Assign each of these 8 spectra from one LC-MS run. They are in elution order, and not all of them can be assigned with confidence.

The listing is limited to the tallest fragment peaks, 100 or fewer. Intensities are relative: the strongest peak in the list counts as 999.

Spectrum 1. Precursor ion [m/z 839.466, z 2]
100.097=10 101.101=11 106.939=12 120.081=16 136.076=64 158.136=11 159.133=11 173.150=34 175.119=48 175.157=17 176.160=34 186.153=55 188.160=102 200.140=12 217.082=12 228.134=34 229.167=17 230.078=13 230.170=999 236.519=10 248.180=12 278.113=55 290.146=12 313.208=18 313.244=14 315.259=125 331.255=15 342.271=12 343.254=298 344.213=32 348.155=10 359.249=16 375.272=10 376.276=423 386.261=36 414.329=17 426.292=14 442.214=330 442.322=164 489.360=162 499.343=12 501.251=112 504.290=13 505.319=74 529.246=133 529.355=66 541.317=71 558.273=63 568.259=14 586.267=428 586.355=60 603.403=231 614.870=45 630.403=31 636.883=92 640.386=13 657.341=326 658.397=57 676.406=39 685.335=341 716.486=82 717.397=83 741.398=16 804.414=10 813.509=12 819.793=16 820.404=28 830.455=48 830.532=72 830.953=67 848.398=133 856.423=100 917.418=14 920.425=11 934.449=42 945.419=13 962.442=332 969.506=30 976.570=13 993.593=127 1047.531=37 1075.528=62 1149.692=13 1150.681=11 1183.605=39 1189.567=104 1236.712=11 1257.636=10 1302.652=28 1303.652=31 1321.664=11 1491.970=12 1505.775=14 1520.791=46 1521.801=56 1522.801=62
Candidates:
1. (tmt)-D(-h2o)DSGVYNINLK(tmt): 0.45
2. (tmt)-DD(-h2o)SGVYNINLK(tmt): 0.45
Organism: Mus musculus; Neutral mass: 1676.917 Da
Peaks accounted for under the best match:
imm(Y) 136.076
int NI-CO 200.140
int NI 228.134
tag ion 230.170
int YN 278.113
y1-NH3+ 359.249
y1+ 376.276
b2+ 442.214
y2+ 489.360
a3+ 501.251
b3+ 529.246
a4+ 558.273
b4-H2O+ 568.259
b4+ 586.267
y3+ 603.403
a5+ 657.341
b5+ 685.335
y4+ 716.486
y5-NH3+ 813.509
a6+ 820.404
prec-H2O++ 830.455
y5+ 830.532
prec-NH3++ 830.953
b6+ 848.398
a7+ 934.449
b7-NH3+ 945.419
b7+ 962.442
y6-NH3+ 976.570
y6+ 993.593
a8+ 1047.531
b8+ 1075.528
y8+ 1149.692
b9+ 1189.567
y9+ 1236.712
b10+ 1302.652
b10+ M+1 1303.652

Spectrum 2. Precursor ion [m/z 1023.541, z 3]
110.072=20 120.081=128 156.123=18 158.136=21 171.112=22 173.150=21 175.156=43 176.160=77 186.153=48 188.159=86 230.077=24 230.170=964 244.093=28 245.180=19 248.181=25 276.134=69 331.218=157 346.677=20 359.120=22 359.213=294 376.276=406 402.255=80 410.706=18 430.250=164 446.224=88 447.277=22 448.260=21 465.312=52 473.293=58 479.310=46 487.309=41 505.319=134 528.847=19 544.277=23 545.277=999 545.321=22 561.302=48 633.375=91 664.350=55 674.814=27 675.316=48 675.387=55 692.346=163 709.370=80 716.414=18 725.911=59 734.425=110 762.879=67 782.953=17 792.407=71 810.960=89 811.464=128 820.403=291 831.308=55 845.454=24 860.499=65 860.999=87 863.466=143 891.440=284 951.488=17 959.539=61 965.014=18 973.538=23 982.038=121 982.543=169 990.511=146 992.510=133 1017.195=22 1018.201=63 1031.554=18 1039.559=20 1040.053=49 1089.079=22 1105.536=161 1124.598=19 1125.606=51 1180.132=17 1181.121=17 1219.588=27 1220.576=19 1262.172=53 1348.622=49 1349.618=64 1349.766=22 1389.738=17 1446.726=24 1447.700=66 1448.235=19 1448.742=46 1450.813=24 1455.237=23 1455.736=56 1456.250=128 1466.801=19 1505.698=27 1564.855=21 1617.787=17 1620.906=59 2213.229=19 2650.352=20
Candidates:
1. (tmt)-EADFQAVDNEVGLTK(tmt)EETQEK(tmt) isolated at M+1: 0.99
Elemental formula: C124[13C]12H218N29[15N]3O47; Bond coverage: 19 of 20; Organism: Mus musculus; Neutral mass: 3067.601 Da (M+1 peak); Stretches of unproven order: G12-L13
Peaks accounted for:
imm(F) 120.081
int AV 171.112
int DN 230.077
tag ion 230.170
int NE 244.093
int FQ 276.134
a1+ 331.218
int DNE 359.120
b1+ 359.213
y1+ 376.276
a2+ 402.255
b2+ 430.250
y2-H2O+ 487.309
y2+ 505.319
b3+ 545.277
y3+ 633.375
a4+ 664.350
y7++ 675.387
b4+ 692.346
y4-H2O+ 716.414
y8++ 725.911
y4+ 734.425
a5+ 792.407
y10++ 810.960
y10++ M+1 811.464
b5+ 820.403
y5-H2O+ 845.454
y11++ 860.499
y11++ M+1 860.999
y5+ 863.466
b6+ 891.440
y13++ 982.038
y13++ M+1 982.543
b7+ 990.511
y6+ 992.510
prec-H2O+++ 1017.195
y14++ 1039.559
y14++ M+1 1040.053
y15++ 1089.079
b8+ 1105.536
y16++ 1124.598
y17-NH3++ 1180.132
b9+ 1219.588
y18++ 1262.172
b10+ 1348.622
b10+ M+1 1349.618
y7+ 1349.766
b11+ 1447.700
y8+ 1450.813
b13+ 1617.787

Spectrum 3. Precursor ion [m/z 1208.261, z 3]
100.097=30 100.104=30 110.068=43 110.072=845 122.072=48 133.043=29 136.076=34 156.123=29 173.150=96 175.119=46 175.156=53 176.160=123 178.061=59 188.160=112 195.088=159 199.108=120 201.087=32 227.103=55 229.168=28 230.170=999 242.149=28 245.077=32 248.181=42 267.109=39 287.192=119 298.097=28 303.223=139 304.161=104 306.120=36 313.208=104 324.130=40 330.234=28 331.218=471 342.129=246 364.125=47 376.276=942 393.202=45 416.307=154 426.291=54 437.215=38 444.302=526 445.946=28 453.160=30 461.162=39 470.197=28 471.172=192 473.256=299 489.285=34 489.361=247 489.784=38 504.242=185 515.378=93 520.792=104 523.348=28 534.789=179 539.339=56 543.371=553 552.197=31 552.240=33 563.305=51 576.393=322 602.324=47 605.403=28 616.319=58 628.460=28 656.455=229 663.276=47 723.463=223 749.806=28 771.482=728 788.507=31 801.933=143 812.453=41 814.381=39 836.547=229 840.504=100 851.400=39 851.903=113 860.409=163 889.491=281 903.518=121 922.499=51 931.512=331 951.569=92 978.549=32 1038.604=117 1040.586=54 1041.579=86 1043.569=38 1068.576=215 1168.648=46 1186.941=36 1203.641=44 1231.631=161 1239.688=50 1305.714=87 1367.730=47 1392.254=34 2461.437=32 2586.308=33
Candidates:
1. (tmt)-TLVLDC(cam)HYPEDEIGHEDEAESDIFSIK(tmt) isolated at M+3: 0.99
Elemental formula: C153[13C]8H245N35[15N]2O55S; Bond coverage: 17 of 26; Organism: Mus musculus; Neutral mass: 3621.761 Da (M+3 peak); Stretches of unproven order: P9-E12, I13-D17, E18-E20
Peaks accounted for:
imm(H) 110.072
imm(C(cam)) 133.043
imm(Y) 136.076
int GH 195.088
int PE-CO 199.108
int EA 201.087
int PE 227.103
tag ion 230.170
int ED 245.077
int HE 267.109
int C(cam)H 298.097
a1+ 303.223
int GHE-H2O 306.120
int GHE 324.130
b1+ 331.218
int PED 342.129
y1+ 376.276
a2+ 416.307
b2-H2O+ 426.291
int EIGH 437.215
b2+ 444.302
int C(cam)HY 461.162
int PEDE 471.172
y2+ 489.361
a3+ 515.378
b7++ 534.789
b3+ 543.371
y3+ 576.393
b8++ 616.319
a4+ 628.460
b4+ 656.455
y4+ 723.463
b5+ 771.482
y5+ 836.547
b12++ 851.400
b12++ M+1 851.903
a6+ 903.518
b6+ 931.512
y6+ 951.569
y7+ 1038.604
b7+ 1068.576
a8+ 1203.641
b8+ 1231.631
y10+ 1367.730

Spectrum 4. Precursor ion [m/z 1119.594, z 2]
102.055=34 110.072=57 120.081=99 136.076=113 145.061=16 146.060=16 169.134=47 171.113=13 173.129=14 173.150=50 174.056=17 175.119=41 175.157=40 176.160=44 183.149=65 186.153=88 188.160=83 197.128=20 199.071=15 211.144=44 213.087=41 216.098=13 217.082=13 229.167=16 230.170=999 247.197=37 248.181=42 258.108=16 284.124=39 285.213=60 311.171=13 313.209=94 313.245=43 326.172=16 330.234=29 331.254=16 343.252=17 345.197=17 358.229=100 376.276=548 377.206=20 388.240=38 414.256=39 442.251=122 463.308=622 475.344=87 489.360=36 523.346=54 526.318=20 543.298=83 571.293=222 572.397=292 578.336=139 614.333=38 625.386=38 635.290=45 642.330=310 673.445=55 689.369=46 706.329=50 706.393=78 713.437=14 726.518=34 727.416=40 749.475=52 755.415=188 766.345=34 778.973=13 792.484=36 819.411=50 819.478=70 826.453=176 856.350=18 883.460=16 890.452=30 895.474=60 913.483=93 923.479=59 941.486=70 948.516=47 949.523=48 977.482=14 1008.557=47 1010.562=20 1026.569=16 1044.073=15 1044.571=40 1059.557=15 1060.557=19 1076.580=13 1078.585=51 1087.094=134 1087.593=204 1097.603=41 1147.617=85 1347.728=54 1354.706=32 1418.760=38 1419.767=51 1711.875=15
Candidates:
1. (tmt)-M(ox)EEALASLAQELQDSK(tmt) isolated at M+1: 0.99
Elemental formula: C89[13C]8H163N21[15N]2O34S; Bond coverage: 14 of 15; Organism: Mus musculus; Neutral mass: 2237.173 Da (M+1 peak); Stretches of unproven order: none
Peaks accounted for:
imm(E) 102.055
tag ion 230.170
y1+ 376.276
b1+ 377.206
b2-CH4SO+ 442.251
y2+ 463.308
b3-CH4SO+ 571.293
y3+ 578.336
b3+ 635.290
b4-CH4SO+ 642.330
y4-NH3+ 689.369
b4+ 706.329
y4+ 706.393
b5-CH4SO+ 755.415
b5+ 819.411
y5+ 819.478
b6-CH4SO+ 826.453
b6+ 890.452
b7-CH4SO+ 913.483
y6+ 948.516
y6+ M+1 949.523
b7+ 977.482
b8-CH4SO+ 1026.569
y7-NH3+ 1059.557
y7-NH3+ M+1 1060.557
y7+ 1076.580
prec-CH4SO++ 1087.094
prec-CH4SO++ M+1 1087.593
b9-CH4SO+ 1097.603
y8+ 1147.617
y10+ 1347.728
b11-CH4SO+ 1354.706
y11+ 1418.760
y11+ M+1 1419.767

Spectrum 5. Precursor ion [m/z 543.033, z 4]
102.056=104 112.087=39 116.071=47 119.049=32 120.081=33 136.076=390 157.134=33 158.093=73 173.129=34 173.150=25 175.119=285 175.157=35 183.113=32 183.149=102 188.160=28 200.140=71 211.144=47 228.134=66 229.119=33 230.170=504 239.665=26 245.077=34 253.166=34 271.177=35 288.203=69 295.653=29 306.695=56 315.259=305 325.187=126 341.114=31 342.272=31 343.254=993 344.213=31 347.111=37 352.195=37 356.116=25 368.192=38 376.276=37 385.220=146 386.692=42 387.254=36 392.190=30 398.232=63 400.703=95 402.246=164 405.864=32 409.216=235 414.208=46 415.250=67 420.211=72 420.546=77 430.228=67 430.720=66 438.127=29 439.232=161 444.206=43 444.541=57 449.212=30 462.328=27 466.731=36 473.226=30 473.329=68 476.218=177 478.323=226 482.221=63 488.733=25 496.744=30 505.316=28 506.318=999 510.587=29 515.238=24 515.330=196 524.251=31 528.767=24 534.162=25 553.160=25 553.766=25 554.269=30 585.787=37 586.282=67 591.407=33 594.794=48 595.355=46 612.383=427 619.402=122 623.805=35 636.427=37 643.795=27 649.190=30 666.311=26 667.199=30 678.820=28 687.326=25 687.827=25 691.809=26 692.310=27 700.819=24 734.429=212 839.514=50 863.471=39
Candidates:
1. (tmt)-LYIDETVNDNIPLNLR with a calcium ion in place of two protons (+37.947 Da) (unlocalised): 0.90
Organism: Mus musculus; Neutral mass: 2168.103 Da
Peaks accounted for:
imm(E) 102.056
imm(R-NH3) 112.087
imm(Y) 136.076
y1-NH3+ 158.093
y1+ 175.119
int IP-CO 183.149
int NI-CO 200.140
int IP 211.144
int NI 228.134
int ID 229.119
tag ion 230.170
int DE 245.077
y2-NH3+ 271.177
y2+ 288.203
y5++ 306.695
a1+ 315.259
int NIP 325.187
b1+ 343.254
y3-NH3+ 385.220
y3+ 402.246
int ETVN 444.206
a2+ 478.323
y8++ 496.744
b2+ 506.318
y4+ 515.330
y9++ 553.766
y9++ M+1 554.269
a3+ 591.407
y10-NH3++ 594.794
y5-NH3+ 595.355
y5+ 612.383
b3+ 619.402
b4+ 734.429
y7+ 839.514
b5+ 863.471

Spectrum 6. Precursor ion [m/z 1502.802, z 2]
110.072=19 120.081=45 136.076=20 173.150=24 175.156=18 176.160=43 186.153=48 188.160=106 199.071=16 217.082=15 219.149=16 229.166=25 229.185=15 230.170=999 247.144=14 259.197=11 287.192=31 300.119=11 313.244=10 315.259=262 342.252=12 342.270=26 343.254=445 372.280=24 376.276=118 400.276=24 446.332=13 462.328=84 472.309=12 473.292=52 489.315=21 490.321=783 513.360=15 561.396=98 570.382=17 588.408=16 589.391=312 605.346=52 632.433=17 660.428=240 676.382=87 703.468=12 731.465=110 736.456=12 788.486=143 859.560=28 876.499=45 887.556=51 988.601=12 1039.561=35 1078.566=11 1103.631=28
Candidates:
1. (tmt)-IFVAAGVTDTGLTSSSEVYSIADNK(tmt) isolated at M+1: 0.99
Elemental formula: C127[13C]8H217N29[15N]2O45; Bond coverage: 14 of 24; Organism: Mus musculus; Neutral mass: 3003.589 Da (M+1 peak); Stretches of unproven order: T10-V18, S20-I21, D23-N24
Peaks accounted for:
imm(F) 120.081
imm(Y) 136.076
int TD-H2O 199.071
int TD 217.082
int FV-CO 219.149
tag ion 230.170
int FV 247.144
a1+ 315.259
b1+ 343.254
y1+ 376.276
a2+ 462.328
b2-H2O+ 472.309
y2-NH3+ 473.292
b2+ 490.321
a3+ 561.396
b3+ 589.391
y3+ 605.346
a4+ 632.433
b4+ 660.428
y4+ 676.382
a5+ 703.468
b5+ 731.465
b6+ 788.486
a7+ 859.560
y6+ 876.499
b7+ 887.556
b8+ 988.601
y7+ 1039.561
b9+ 1103.631

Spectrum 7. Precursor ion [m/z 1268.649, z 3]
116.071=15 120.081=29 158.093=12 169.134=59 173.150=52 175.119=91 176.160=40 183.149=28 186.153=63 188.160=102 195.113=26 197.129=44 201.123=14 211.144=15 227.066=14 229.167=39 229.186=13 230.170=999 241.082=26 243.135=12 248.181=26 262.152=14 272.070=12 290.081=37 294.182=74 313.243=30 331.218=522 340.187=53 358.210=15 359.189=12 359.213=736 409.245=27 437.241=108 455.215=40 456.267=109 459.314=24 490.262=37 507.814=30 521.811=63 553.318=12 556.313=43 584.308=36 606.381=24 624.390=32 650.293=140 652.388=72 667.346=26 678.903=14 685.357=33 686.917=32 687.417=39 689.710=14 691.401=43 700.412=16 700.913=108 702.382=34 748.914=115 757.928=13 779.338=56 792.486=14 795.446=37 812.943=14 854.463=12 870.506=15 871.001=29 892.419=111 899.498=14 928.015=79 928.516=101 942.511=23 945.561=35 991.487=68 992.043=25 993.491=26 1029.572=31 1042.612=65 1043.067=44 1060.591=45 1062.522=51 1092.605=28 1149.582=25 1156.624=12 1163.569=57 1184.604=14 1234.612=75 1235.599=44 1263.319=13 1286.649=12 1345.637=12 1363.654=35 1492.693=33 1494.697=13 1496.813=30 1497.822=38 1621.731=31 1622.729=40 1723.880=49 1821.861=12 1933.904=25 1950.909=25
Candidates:
1. (tmt)-EPPVE(me)FTK(tmt)PLEDQTVEEEATAVLEC(cam)EVSR: 0.90
Elemental formula: C160[13C]8H269N37[15N]2O58S; Bond coverage: 23 of 28; Organism: Mus musculus; Neutral mass: 3802.925 Da; Stretches of unproven order: T7-K8, P9-E11, T14-V15, E26-V27
Peaks accounted for:
imm(F) 120.081
y1-NH3+ 158.093
int PV-CO 169.134
y1+ 175.119
int PL-CO 183.149
int PP 195.113
int PV 197.129
int TV 201.123
int PL 211.144
tag ion 230.170
int VE(me) 243.135
y2+ 262.152
int EC(cam)-H2O 272.070
int EC(cam) 290.081
int PPV 294.182
a1+ 331.218
int PVE(me) 340.187
b1+ 359.213
int PPVE(me) 437.241
int PLED 455.215
b2+ 456.267
int TK(tmt) 459.314
y4+ 490.262
b3+ 553.318
int PPVE(me)F 584.308
int FTK(tmt) 606.381
a4+ 624.390
y5+ 650.293
b4+ 652.388
int PPVE(me)FT 685.357
b8++ 700.913
y6+ 779.338
b5+ 795.446
b11++ 870.506
b11++ M+1 871.001
y7+ 892.419
b12++ 928.015
b12++ M+1 928.516
b6+ 942.511
int PVE(me)FTK(tmt) 945.561
y8+ 991.487
b13++ 992.043
y9+ 1062.522
b16++ 1156.624
y10+ 1163.569
y11+ 1234.612
y12-H2O+ 1345.637
y12+ 1363.654
y13+ 1492.693
y14+ 1621.731
y14+ M+1 1622.729
y16+ 1821.861

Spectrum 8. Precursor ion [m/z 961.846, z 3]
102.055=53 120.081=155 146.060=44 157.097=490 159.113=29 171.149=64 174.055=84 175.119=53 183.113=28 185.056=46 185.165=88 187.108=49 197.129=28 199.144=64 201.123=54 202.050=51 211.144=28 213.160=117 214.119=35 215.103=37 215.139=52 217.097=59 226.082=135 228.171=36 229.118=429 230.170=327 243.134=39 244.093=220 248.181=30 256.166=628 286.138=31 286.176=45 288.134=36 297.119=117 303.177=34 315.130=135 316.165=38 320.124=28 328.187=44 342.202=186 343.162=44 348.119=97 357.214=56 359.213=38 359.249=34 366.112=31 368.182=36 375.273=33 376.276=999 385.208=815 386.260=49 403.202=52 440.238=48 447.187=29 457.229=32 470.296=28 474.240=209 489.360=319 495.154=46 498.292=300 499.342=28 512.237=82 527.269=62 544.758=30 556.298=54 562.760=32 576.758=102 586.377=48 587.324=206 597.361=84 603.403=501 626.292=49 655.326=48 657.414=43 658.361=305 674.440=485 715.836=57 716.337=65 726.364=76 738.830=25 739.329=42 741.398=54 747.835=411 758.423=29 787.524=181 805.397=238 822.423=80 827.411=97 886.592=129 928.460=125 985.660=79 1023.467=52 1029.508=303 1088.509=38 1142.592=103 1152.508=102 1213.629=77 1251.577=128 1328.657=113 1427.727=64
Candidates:
1. (tmt)-EDIAM(ox)W(diox)EVNEAFSVVVLANIK(tmt): 0.90
Elemental formula: C124[13C]8H209N27[15N]2O40S; Bond coverage: 15 of 20; Organism: Mus musculus; Neutral mass: 2882.516 Da; Stretches of unproven order: N9-V14
Peaks accounted for:
imm(E) 102.055
imm(F) 120.081
tag ion 230.170
int SVV 286.176
int NEA-H2O 297.119
int NEA 315.130
int EVN 343.162
b1+ 359.213
y1-NH3+ 359.249
y1+ 376.276
int W(diox)EV 447.187
b2+ 474.240
y2+ 489.360
int M(ox)W(diox)E 495.154
b3+ 587.324
y3+ 603.403
y4-NH3+ 657.414
b4+ 658.361
y4+ 674.440
b5-CH4SO+ 741.398
y5+ 787.524
b5+ 805.397
y6+ 886.592
y7+ 985.660
b6+ 1023.467
b7-CH4SO+ 1088.509
b7+ 1152.508
b8+ 1251.577

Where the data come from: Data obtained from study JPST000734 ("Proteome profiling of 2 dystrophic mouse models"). Material from Mus musculus was analysed. Sample details: strain: C57BL/6 background; material: tibialis anterior muscle; health: mixed: healthy and Duchenne muscular dystrophy models; time: 80 weeks of age; multiplexed genotypes: wild type, mdx, mdx52 (3 mice each); fraction: IEF fraction 18. Protein digestion was performed with trypsin. Peptides were fragmented with HCD and the spectra were recorded on Q Exactive.